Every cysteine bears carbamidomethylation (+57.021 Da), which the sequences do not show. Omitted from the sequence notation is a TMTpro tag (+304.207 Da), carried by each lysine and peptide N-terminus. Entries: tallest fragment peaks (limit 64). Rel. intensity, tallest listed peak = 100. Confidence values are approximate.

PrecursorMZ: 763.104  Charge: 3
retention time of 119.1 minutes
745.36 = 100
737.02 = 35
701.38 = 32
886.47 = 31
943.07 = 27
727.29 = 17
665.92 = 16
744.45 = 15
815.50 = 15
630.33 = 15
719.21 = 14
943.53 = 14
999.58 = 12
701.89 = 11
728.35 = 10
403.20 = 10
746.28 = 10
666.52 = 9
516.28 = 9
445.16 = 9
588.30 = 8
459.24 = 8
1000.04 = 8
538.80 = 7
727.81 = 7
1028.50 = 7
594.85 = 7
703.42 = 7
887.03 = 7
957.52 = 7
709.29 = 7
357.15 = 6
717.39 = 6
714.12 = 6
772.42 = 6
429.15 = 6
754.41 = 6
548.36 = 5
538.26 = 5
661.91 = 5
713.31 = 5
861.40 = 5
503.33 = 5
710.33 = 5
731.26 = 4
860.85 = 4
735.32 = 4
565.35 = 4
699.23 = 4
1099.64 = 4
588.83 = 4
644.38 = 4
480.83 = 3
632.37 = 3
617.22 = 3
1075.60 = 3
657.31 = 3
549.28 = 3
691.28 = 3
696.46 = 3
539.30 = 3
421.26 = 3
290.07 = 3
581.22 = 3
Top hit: APFVAVADIAAAAADLLLDR (very high, 99%)
PTMs: only the fixed ones
Calculated monoisotopic mass: 2286.2908 Da
Matched intensity: 39%
Backbone bonds with an ion: 10 of 19
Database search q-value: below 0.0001
Protein's organism: Streptomyces formicae
Neutral mass: 2286.290 Da
Fragment assignments:
y2 290.07
y3 403.20
b6++ or a2 445.16
y4 516.28
b10++ 630.33
b11++ 665.92
b12++ 701.89
y6-NH3 727.29
b13++ 737.02
y6 744.45
y7 815.50
y8 886.47
b17++ 943.07
y9 957.52
b18++ 999.58
y10 1028.50
b8 1075.60
y11 1099.64

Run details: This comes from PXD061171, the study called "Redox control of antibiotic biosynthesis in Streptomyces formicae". This one is from Streptomyces formicae. Recorded for this sample: material: whole-cell biomass; medium: SFM agar; time: 5 days growth. The sample was digested using trypsin. Spectra were acquired by CID fragmentation; the instrument was Orbitrap Eclipse. MS2 resolution: low (0.5 m/z tolerance).